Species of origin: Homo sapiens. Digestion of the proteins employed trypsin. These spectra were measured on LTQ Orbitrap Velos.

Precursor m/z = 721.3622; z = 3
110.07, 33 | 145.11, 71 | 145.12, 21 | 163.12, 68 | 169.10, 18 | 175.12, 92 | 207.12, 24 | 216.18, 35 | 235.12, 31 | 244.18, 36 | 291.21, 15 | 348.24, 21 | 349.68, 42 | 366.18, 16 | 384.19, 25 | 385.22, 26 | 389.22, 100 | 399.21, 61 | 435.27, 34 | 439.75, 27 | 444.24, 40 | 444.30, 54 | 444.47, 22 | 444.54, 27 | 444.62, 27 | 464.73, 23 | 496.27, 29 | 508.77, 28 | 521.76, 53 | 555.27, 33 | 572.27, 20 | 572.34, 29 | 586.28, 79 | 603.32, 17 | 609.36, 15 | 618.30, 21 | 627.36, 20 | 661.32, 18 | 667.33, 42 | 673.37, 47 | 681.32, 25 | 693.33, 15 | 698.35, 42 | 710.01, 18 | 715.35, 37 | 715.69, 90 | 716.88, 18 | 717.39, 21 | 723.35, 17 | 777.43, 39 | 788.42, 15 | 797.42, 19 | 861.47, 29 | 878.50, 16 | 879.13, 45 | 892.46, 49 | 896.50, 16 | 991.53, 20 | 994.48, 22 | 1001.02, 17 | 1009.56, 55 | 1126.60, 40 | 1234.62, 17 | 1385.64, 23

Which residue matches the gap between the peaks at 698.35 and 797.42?
A gap of 99.07 fits valine (V), residue mass 99.07.

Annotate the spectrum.
110.07: immonium H | 145.11: tag ion | 175.12: y1 | 349.68: b4^2 | 366.18: int. EHV | 389.22: y5^2 | 399.21: b5^2 | 464.73: b6^2 | 496.27: y7^2 | 521.76: b7^2 | 586.28: b8^2 | 603.32: int. DTNK[+144.1021] | 681.32: b4-NH3 | 693.33: b10^2 | 698.35: b4 | 715.35: parent-H2O^3 | 715.69: parent-NH3^3 | 777.43: y5 | 797.42: b5 | 892.46: y6 | 991.53: y7 | 994.48: b14^2 | 1234.62: y9 | 1385.64: b10

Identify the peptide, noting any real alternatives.
[+144.1021]-MREHVMNEVDTNK[+144.1021]DR, 99%